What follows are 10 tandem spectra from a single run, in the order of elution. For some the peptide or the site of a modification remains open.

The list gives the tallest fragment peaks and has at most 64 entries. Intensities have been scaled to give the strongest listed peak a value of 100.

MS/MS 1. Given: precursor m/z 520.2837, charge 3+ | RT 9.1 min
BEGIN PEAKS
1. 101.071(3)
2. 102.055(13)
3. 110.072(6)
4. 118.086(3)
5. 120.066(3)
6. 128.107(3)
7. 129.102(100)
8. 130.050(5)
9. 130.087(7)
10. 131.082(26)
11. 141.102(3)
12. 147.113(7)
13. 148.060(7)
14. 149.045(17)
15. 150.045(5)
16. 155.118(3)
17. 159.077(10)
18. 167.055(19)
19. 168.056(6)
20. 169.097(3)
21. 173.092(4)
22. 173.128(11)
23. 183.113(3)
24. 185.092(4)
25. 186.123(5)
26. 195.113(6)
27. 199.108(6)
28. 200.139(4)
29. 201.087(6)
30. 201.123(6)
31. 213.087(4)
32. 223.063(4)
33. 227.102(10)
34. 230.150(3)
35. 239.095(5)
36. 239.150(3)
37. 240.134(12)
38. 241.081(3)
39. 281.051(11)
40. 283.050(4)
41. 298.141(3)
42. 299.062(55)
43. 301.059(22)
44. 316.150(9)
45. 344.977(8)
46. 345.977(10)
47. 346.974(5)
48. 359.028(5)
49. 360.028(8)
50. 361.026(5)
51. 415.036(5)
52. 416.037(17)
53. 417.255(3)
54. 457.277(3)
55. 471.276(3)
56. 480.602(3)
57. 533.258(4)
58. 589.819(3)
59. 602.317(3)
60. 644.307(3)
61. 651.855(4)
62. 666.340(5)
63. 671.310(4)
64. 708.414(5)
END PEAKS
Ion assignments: no ion series assigned
Best match: no peptide assigned
Precursor neutral mass: 1557.829 Da

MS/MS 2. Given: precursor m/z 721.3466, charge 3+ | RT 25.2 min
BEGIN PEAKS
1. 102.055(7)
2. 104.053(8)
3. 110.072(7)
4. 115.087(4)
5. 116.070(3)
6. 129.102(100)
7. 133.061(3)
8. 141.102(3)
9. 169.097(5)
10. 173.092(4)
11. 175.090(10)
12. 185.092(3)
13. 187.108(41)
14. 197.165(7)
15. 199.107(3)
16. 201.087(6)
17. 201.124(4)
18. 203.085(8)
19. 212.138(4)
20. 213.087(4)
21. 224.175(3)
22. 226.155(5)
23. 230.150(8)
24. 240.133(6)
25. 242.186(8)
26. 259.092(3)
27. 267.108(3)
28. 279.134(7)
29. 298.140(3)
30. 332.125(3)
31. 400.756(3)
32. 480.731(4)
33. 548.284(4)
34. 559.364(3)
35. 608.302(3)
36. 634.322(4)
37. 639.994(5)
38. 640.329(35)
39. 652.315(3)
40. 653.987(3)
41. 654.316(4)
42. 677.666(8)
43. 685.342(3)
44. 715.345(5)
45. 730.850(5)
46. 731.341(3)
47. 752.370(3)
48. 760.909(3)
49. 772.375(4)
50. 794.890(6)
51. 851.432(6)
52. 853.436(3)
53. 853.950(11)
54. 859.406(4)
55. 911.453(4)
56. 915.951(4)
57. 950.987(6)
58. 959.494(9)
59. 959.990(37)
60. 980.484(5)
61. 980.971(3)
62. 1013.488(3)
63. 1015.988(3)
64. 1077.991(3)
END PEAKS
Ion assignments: 102.055 [imm. E], 104.053 [imm. M], 110.072 [imm. H], 175.090 [a2+], 203.085 [b2+], 332.125 [b3+], 480.731 [y8++], 548.284 [y4+], 652.315 [b11++], 653.987 [y16+++], 654.316 [y16+++ M+1], 677.666 [y17+++], 685.342 [y5+], 715.345 [precursor-H2O+++], 730.850 [y12++], 772.375 [y6+], 794.890 [y13++], 851.432 [y14++], 859.406 [y7+], 915.951 [y15++], 959.494 [b8+], 980.484 [y16++], 1015.988 [y17++]
Best match: MAEELKKEQDTSSHLERM
Confidence: 0.99
Also possible: n/a
Explained intensity: 25%
Precursor neutral mass: 2161.018 Da
Residues whose order the peaks leave open: K7-E8, Q9-D10, L15-M18

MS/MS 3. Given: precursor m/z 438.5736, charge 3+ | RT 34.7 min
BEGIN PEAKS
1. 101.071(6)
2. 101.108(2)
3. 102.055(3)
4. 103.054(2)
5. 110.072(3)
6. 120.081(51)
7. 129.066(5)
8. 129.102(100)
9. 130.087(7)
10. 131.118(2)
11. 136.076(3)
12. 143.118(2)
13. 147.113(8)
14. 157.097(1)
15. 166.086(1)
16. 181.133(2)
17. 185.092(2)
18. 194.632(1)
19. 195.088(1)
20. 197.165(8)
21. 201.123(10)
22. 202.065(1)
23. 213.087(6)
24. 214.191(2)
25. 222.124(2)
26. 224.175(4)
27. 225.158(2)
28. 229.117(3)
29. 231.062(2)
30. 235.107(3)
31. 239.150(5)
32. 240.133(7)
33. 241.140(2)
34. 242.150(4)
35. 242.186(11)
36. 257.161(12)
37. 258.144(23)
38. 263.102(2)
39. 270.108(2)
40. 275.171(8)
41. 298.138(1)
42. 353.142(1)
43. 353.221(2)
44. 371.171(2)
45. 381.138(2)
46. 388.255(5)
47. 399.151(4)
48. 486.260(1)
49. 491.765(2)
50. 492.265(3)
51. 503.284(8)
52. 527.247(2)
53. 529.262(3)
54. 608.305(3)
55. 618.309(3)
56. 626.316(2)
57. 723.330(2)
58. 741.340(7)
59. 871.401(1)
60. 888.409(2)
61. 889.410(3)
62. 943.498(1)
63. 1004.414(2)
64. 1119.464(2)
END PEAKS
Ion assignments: 101.071 [imm. Q], 101.108 [imm. K], 102.055 [imm. E], 129.102 [y1-H2O+], 130.087 [y1-NH3+], 147.113 [y1+], 194.632 [y3++], 201.123 [b2+], 240.133 [b3-H2O+], 257.161 [y2-H2O+], 258.144 [b3+], 275.171 [y2+], 388.255 [y3+]
Best match: TVGETNPLNIQK
Confidence: 0.90
Also possible: n/a
Explained intensity: 50%
Precursor neutral mass: 1312.699 Da
Residues whose order the peaks leave open: T1-V2, E4-N9

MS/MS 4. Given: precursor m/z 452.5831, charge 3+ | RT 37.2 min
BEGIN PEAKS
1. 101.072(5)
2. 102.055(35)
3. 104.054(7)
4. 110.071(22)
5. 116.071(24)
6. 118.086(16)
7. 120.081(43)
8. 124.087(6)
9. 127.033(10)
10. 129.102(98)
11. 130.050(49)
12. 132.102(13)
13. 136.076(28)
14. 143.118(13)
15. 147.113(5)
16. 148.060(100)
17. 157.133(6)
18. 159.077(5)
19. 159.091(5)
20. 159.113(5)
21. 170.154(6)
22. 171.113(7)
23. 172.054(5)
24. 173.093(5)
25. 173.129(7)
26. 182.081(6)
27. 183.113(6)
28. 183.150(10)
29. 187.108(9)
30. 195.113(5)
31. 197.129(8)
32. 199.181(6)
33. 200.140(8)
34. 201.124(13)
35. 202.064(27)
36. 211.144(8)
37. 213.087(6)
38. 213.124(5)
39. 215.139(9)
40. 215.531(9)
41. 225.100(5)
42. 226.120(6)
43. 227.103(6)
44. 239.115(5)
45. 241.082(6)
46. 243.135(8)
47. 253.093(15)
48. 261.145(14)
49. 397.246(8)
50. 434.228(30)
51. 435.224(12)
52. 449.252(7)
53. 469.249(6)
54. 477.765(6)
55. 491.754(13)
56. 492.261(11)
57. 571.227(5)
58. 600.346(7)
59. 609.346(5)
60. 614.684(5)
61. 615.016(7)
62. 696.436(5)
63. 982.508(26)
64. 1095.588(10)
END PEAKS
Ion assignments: no ion series assigned
Best match: unidentified
Precursor neutral mass: 1354.727 Da

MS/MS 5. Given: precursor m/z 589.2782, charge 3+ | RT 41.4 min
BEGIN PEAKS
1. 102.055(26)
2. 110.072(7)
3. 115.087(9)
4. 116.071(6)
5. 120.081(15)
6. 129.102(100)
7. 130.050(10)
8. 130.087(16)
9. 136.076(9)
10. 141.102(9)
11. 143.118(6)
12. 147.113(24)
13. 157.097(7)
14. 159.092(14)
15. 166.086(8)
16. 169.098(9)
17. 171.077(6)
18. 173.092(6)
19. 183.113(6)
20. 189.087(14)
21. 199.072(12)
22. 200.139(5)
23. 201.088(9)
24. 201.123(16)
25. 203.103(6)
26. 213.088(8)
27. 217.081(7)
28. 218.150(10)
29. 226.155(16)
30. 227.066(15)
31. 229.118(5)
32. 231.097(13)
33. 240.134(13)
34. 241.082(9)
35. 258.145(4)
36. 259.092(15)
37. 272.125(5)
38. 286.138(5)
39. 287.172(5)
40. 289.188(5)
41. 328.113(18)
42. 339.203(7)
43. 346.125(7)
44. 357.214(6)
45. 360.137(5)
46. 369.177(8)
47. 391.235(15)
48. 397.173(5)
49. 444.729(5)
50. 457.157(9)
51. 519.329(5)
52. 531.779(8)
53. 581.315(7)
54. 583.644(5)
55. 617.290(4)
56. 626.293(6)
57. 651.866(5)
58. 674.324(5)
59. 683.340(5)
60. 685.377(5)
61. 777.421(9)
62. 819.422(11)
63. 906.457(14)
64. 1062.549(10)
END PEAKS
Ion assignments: no ion series assigned
Best match: not identified
Precursor neutral mass: 1764.813 Da

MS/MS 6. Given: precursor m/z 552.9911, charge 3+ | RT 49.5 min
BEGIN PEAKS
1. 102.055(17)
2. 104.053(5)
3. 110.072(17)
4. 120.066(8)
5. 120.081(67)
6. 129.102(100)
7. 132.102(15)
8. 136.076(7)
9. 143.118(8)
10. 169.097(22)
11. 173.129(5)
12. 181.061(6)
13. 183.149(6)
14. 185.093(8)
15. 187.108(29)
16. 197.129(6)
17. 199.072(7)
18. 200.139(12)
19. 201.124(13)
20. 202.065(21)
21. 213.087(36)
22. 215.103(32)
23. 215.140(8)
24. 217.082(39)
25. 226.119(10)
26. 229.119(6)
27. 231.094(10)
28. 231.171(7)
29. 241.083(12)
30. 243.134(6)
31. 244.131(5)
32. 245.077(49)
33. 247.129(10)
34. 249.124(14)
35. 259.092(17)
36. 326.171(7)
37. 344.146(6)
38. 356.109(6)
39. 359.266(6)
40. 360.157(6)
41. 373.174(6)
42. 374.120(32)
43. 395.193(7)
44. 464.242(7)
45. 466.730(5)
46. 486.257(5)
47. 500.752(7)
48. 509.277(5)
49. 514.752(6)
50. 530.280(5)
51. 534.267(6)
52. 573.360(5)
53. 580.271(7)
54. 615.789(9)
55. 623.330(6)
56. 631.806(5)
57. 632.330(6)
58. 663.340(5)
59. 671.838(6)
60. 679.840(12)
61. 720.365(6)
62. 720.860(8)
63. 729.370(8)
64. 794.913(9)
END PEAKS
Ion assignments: 102.055 [imm. E], 132.102 [y1+], 226.119 [b2-H2O+], 229.119 [y2-H2O+], 244.131 [b2+], 247.129 [y2+], 373.174 [b3+], 486.257 [b4+], 573.360 [y5+]
Best match: DKEIEDLKIKVVDL
Confidence: 0.70
Also possible: something unlisted (0.30)
Precursor neutral mass: 1655.951 Da

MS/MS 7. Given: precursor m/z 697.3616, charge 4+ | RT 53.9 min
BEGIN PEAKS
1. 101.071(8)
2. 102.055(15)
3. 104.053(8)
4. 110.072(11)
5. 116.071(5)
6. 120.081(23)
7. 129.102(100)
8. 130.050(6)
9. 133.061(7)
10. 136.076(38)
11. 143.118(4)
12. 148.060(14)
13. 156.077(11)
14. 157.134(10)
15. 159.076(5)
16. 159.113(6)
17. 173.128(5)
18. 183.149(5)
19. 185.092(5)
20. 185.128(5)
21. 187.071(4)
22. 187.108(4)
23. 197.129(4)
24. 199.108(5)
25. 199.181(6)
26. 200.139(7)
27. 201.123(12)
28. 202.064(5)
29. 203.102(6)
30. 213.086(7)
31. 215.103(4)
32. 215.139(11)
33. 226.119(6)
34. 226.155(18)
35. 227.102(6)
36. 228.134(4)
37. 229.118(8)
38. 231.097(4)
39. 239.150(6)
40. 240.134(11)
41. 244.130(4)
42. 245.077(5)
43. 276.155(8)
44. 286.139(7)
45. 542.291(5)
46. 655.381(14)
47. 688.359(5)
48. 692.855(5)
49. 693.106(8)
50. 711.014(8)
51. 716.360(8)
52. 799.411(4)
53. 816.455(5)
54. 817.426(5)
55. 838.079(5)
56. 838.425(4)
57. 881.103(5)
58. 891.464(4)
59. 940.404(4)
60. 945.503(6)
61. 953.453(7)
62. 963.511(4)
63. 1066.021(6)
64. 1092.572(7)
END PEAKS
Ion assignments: no ion series assigned
Best match: no confident match
Precursor neutral mass: 2785.417 Da

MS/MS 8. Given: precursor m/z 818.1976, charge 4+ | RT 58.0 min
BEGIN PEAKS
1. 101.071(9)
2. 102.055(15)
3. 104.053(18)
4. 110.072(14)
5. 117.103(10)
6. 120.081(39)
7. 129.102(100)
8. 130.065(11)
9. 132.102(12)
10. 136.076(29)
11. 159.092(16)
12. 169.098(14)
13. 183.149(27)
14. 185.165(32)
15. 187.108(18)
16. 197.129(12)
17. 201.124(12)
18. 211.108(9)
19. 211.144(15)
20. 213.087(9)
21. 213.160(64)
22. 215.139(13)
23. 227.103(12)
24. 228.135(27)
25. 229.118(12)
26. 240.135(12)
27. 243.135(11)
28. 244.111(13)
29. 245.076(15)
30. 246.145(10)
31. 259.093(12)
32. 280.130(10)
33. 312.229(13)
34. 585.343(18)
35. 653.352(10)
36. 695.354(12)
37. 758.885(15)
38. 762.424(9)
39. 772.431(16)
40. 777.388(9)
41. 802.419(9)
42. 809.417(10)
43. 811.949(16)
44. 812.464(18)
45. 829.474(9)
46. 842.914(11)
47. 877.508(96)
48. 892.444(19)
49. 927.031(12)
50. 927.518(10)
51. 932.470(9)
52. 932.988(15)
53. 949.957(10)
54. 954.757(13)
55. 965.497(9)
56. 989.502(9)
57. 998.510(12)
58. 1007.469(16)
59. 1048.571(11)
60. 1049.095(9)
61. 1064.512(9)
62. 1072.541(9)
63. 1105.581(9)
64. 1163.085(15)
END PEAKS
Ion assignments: no ion series assigned
Best match: not identified
Precursor neutral mass: 3268.761 Da

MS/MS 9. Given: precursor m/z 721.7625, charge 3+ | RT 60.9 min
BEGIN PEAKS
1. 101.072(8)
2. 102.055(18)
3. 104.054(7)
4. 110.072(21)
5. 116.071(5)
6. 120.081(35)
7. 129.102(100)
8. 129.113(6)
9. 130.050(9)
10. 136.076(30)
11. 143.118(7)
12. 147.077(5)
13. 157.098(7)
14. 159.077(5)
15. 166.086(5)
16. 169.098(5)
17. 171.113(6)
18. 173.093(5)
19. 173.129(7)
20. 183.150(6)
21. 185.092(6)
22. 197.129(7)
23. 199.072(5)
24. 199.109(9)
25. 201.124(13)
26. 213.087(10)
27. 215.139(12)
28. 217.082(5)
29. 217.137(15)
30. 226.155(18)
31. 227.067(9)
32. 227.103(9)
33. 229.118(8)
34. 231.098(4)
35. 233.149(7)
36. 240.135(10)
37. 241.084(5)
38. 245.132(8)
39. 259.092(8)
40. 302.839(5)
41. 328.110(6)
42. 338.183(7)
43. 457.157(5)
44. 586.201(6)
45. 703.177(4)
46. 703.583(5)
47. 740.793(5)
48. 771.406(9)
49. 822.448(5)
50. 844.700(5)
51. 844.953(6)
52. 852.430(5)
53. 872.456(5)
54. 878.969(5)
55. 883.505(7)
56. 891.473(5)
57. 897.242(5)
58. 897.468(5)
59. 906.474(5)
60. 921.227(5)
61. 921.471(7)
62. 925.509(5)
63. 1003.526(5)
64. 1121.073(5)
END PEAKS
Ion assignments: no ion series assigned
Best match: unidentified
Precursor neutral mass: 2162.266 Da

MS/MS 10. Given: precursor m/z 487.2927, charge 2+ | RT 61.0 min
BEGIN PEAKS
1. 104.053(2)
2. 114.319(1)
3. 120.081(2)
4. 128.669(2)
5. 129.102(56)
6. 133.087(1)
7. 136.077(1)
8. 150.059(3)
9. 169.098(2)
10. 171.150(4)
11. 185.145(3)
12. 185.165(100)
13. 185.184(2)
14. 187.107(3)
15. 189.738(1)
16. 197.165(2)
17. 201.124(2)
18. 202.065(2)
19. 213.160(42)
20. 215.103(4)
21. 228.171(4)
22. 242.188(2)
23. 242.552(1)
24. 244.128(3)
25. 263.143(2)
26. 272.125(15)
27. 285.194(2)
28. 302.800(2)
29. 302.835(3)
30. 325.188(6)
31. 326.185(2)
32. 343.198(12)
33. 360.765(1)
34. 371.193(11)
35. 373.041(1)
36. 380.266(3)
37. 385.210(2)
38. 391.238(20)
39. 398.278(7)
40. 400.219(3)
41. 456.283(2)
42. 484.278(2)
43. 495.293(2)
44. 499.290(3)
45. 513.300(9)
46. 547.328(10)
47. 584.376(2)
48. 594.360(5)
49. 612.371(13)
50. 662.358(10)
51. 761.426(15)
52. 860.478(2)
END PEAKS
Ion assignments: 104.053 [imm. M], 150.059 [y1+], 185.165 [a2+], 187.107 [internal VD-CO], 213.160 [b2+], 215.103 [internal VD], 228.171 [internal VK], 242.188 [internal KL], 263.143 [y2+], 272.125 [internal VDG], 285.194 [internal GVK], 371.193 [internal VVDG], 391.238 [y3+], 398.278 [internal GVKL], 400.219 [internal DGVK], 456.283 [a5+], 484.278 [b5+], 547.328 [y5+], 662.358 [y6+], 761.426 [y7+]
Best match: LVVDGVKLM
Confidence: 0.99
Also possible: n/a
Explained intensity: 62%
Precursor neutral mass: 972.571 Da
Residues whose order the peaks leave open: L1-V2

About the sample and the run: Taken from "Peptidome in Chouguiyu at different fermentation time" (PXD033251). Source organism: Siniperca chuatsi. The study profiles the peptidome of Chouguiyu, a traditional fermented mandarin fish, after 0, 4 and 8 days of fermentation, with three samples per time point. It aims to identify ACE inhibitory peptides, their precursor proteins, and the microbes whose proteases may form them. Experimental condition: material: fermented fish (Chouguiyu); treatment: spontaneous fermentation; time: 8 days fermentation; extract: peptide extract (0.01 M HCl, ethanol deproteinised). Keep in mind that nobody digested this sample with a protease before measuring it. Spectra were recorded on Q Exactive HF using HCD fragmentation.